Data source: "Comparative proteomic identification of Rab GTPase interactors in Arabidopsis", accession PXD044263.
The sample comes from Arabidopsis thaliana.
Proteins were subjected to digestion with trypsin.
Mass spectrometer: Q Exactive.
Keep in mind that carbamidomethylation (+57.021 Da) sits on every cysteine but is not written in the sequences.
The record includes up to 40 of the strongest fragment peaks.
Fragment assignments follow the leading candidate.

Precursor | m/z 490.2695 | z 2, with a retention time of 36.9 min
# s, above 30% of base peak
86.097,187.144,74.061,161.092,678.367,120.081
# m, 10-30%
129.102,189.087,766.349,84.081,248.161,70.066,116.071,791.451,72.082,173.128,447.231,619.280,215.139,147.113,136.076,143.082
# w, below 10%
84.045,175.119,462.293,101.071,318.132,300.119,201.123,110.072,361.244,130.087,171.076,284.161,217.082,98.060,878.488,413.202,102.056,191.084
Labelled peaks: a1 74.061, imm. E-H2O 84.045, imm. K-NH3 84.081, imm. L/I 86.097, imm. E 102.056, y1-H2O 129.102, y1-NH3 130.087, y1 147.113, a2 161.092, b2-H2O 171.076, int SL-CO 173.128, int TL-CO 187.144, b2 189.087, int SL 201.123, int TL 215.139, int SE 217.082, y2 248.161, b3-H2O 284.161, int SET-H2O 300.119, int SET 318.132, y3 361.244, y4 462.293, y6 678.367, y7 791.451, y8 878.488
Sequences that fit:
- TSLSETLTK (prob. 0.99)
Formula: C41H74N10O17
Error: +1.1 ppm
Share of listed intensity explained: 73%
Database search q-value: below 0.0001